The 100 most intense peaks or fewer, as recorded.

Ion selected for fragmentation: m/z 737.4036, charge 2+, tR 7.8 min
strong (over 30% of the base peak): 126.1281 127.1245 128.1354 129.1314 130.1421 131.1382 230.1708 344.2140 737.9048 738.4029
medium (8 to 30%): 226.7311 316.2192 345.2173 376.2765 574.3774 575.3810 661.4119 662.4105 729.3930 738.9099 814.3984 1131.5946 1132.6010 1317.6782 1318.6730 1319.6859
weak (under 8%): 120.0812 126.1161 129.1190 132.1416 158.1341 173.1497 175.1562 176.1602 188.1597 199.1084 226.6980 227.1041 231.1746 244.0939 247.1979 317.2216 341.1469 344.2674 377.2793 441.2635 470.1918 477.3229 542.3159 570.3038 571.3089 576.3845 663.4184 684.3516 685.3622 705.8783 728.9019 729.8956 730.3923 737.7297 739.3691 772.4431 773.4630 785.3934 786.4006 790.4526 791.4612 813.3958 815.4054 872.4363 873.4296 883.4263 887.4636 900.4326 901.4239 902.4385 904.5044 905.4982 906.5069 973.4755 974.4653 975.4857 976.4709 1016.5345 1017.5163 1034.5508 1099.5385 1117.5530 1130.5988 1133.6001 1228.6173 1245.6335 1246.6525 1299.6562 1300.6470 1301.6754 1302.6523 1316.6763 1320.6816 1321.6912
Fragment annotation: 126.12: reporter ion, 126.13: reporter ion, 127.12: reporter ion, 128.14: reporter ion, 129.13: reporter ion, 130.14: reporter ion, 131.14: reporter ion, 132.14: reporter ion M+1, 230.17: intact tag, 231.17: intact tag M+1, 316.22: a1, 317.22: a1 M+1, 341.15: int. PEN, 344.21: b1, 345.22: b1 M+1, 376.28: y1, 377.28: y1 M+1, 441.26: b2, 470.19: int. PENE, 477.32: y2, 542.32: a3, 570.30: b3, 571.31: b3 M+1, 574.38: y3, 575.38: y3 M+1, 576.38: y3 M+2, 661.41: y4, 684.35: b4, 728.90: prec-NH3²⁺, 772.44: y5-H2O, 785.39: a5, 786.40: a5 M+1, 790.45: y5, 791.46: y5 M+1, 813.40: b5, 872.44: a6, 873.43: a6 M+1, 887.46: y6-NH3, 900.43: b6, 904.50: y6, 1130.60: y8
Possible sequences:
1) (tmt)-NPENESPTK(tmt), fairly high
Molecular formula: C57[13C]8H106N14[15N]2O22
Precursor error: +3.4 ppm
Bond coverage: 8 of 8
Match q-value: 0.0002

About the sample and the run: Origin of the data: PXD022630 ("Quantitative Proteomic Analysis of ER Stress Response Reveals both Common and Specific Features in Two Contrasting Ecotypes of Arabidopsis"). The sample material stems from Arabidopsis thaliana. Recorded for this sample: material: whole seedlings. Peptides were produced with trypsin as the protease. Fragmentation was carried out by HCD, with Q Exactive as the instrument.